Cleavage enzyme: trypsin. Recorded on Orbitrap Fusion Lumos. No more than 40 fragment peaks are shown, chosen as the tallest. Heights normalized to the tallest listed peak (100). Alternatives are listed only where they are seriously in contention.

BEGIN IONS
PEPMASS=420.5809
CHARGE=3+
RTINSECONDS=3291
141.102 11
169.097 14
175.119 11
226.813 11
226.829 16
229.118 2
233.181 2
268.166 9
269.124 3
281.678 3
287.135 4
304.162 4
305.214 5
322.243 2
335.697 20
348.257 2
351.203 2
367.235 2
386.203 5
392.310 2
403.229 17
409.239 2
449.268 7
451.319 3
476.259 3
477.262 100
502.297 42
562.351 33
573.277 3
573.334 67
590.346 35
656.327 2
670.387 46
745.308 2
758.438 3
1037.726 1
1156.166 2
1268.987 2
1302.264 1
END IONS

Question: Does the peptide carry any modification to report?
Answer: Yes: a TMTpro tag on the N-terminus.

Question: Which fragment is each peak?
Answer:
- 141.102: internal PA-28
- 169.097: internal PA
- 175.119: y1
- 229.118: internal VE
- 268.166: internal GIP
- 287.135: y2-17
- 304.162: y2
- 305.214: cleaved tag
- 335.697: y6^2
- 367.235: internal PAVV
- 386.203: y3-17
- 403.229: y3
- 449.268: a2
- 477.262: b2
- 502.297: y4
- 562.351: a3
- 573.334: y5
- 590.346: b3
- 670.387: y6
- 758.438: b5

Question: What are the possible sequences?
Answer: (tmtpro)-DGIPAVVER
Conf.: 99%

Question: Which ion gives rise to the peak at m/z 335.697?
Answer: The peak at m/z 335.697 is assigned to y6^2, which represents the last 6 residues (PAVVER), charge 2+.

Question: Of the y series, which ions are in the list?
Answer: y1, y2, y3, y4, y5 and y6.